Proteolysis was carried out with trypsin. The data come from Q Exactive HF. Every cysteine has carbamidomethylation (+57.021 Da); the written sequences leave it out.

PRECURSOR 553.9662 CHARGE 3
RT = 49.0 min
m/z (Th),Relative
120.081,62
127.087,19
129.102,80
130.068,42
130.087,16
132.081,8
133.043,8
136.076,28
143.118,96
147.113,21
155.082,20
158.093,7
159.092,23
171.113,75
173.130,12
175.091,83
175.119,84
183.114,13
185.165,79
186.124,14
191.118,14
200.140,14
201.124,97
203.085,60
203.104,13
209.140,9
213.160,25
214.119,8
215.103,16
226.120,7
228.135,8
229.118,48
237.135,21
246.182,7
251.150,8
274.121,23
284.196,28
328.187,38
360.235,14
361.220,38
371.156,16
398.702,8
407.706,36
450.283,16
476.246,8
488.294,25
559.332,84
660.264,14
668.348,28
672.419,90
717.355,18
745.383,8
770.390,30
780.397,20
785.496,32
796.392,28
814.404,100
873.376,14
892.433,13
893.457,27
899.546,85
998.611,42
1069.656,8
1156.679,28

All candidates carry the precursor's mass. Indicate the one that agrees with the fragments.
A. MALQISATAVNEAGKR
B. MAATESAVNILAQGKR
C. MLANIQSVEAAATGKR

Answer: B, MAATESAVNILAQGKR. b and y ions matched to peaks: 3 for A, 13 for B and 2 for C.

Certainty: 0.99
Peak labels:
- y1-NH3, 158.093
- a2, 175.091
- y1, 175.119
- b2, 203.085
- b3, 274.121
- y3, 360.235
- y8²⁺, 450.283
- y4, 488.294
- y5, 559.332
- y6, 672.419
- y7, 785.496
- y8, 899.546
- y9, 998.611
- y10, 1069.656
- y11, 1156.679